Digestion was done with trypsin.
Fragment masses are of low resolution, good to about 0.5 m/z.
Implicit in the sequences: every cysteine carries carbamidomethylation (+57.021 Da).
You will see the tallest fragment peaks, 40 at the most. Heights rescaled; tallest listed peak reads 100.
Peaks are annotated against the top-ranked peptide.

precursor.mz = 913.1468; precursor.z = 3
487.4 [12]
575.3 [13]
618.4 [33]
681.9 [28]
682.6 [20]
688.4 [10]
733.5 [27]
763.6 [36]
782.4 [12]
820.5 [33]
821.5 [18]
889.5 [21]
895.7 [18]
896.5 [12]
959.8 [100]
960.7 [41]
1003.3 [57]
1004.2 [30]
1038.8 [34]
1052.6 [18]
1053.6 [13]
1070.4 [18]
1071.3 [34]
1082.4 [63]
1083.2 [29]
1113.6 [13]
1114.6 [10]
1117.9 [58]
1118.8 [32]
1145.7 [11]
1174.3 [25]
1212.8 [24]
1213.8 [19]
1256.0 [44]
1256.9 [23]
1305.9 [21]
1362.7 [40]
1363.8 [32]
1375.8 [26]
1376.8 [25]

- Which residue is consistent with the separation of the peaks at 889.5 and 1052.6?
  The difference is 163.1, which corresponds to tyrosine (Y), residue mass 163.1.

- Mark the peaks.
  487.4 y4, 618.4 y5, 889.5 y8, 1052.6 y9, 1362.7 y12, 681.9 y12++, 763.6 y13++, 959.8 y17++, 1038.8 y19++, 1082.4 y20++, 1117.9 y21++, 1174.3 y22++, 1256.0 y23++, 575.3 b5, 820.5 b8, 1113.6 b11, 1212.8 b12, 1375.8 b13, 688.4 b13++, 733.5 b7 or y6, 1003.3 b19++ or y18++, 821.5 b8 iso1, 1053.6 y9 iso1, 1114.6 b11 iso1, 1213.8 b12 iso1, 1363.8 y12 iso1, 1376.8 b13 iso1

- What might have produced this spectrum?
  KVYLASASPPVVYPNVYGVDMPSRK
P(correct): 99%
Next best: none in contention

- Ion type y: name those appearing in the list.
  y4, y5, y8, y9, y12, y13, y17, y19, y20, y21, y22 and y23.

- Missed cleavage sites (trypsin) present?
  2, namely after K1 and R24.

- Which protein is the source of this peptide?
  amidophosphoribosyltransferase (CHLRE_05g234638v5, A0A2K3DSL4), residues 479 to 503.

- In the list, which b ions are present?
  b5, b8, b11, b12 and b13.